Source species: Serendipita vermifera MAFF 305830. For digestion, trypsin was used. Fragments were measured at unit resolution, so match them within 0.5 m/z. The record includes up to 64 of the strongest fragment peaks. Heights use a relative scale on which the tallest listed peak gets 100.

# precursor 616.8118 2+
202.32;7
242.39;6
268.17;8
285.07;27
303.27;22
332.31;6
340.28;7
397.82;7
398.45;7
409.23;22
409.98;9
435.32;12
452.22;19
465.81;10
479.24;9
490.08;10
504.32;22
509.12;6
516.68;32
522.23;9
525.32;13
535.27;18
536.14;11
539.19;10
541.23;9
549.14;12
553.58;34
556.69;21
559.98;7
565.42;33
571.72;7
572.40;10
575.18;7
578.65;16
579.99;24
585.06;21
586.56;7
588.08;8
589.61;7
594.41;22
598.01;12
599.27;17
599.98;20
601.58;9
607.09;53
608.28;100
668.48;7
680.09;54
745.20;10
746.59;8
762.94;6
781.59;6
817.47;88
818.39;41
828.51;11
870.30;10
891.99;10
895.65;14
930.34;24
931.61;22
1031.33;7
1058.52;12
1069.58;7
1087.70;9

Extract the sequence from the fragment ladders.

The precursor appears at m/z 616.8118 with charge 2+; its neutral mass is 1231.609 Da.

y series (read from the C-terminus; start 19.018, water plus a proton):
y? 452.22: +433.20 = a gap of unknown composition
y? 565.42: +113.20 = L/I
y? 680.09: +114.67 = D
y? 817.47: +137.38 = H
y? 930.34: +112.87 = L/I
From the final y ion to the whole peptide (MH+): 302.28 = a gap of unknown composition

b ions, from the N-terminus, starting at a proton (1.007):
b2 202.32: +201.31 = a gap that fits N + S (order open)
b3 303.27: +100.95 = T
b5 553.58: +250.31 = a gap that fits H + L/I, or S + Y (order open)
b6 668.48: +114.90 = D
b7 781.59: +113.11 = L/I
b8 895.65: +114.06 = N
b9 1058.52: +162.87 = Y
Remainder from the last b ion to MH+ minus water: 156.09 = R

What the steps support is (201.31 Da)TLHDLNYR; they leave the rest open. I and L are not distinguished.

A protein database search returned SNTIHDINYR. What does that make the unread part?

The gap of 201.31 is SN, calculated 201.075.
Peptide mass: 1231.595 Da (calculated).

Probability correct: 99%
Peaks accounted for:
precursor-H2O^2: 608.28
y6: 817.47
y5: 680.09
y6 iso1: 818.39
b5: 553.58
y4: 565.42
y8^2: 516.68
b3-H2O: 285.07
y7: 930.34
y6^2: 409.23
b3: 303.27
y3: 452.22
b5-H2O: 535.27
b8: 895.65
y3-NH3: 435.32
b9: 1058.52
y7^2: 465.81
b4-H2O: 398.45
b2: 202.32
b6: 668.48
b7: 781.59